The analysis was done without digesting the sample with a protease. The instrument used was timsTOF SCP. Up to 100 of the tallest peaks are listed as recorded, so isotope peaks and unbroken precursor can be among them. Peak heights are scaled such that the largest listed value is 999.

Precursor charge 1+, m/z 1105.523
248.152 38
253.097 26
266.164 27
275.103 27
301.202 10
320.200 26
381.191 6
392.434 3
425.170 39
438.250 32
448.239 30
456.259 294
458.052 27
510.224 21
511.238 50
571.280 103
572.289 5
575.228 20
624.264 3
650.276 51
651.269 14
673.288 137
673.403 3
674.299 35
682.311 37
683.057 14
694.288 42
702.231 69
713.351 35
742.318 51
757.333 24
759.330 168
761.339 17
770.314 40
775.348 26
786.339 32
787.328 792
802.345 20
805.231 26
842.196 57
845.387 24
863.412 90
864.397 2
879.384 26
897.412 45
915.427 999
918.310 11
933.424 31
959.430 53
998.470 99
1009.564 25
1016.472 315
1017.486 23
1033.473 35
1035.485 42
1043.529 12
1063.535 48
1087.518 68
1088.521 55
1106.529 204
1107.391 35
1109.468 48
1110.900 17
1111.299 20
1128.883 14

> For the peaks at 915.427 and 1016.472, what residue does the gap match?
A residue mass of 101.048, that of threonine (T), matches the observed gap of 101.045.

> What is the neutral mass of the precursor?
The value is 1104.516 Da, the product of (m/z − 1.00728) and 1.

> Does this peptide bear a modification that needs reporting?
No modifications to list.

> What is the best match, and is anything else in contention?
LEYEDHKTA
Confidence in the match: secure, 99%
Other possibilities: none

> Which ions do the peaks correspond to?
  915.427 b7+
  787.328 b6+
  1016.472 b8+
  456.259 y4+
  759.330 a6+
  571.280 y5+
  998.470 b8-H2O+
  1087.518 precursor-H2O+
  1088.521 precursor-H2O+ M+1
  650.276 b5+
  897.412 b7-H2O+
  682.311 y6-H2O+
  438.250 y4-H2O+
  266.164 internal HK
  253.097 internal DH
  845.387 y7-H2O+
  1017.486 b8+ M+1
  651.269 b5+ M+1
  381.191 internal DHK
  572.289 y5+ M+1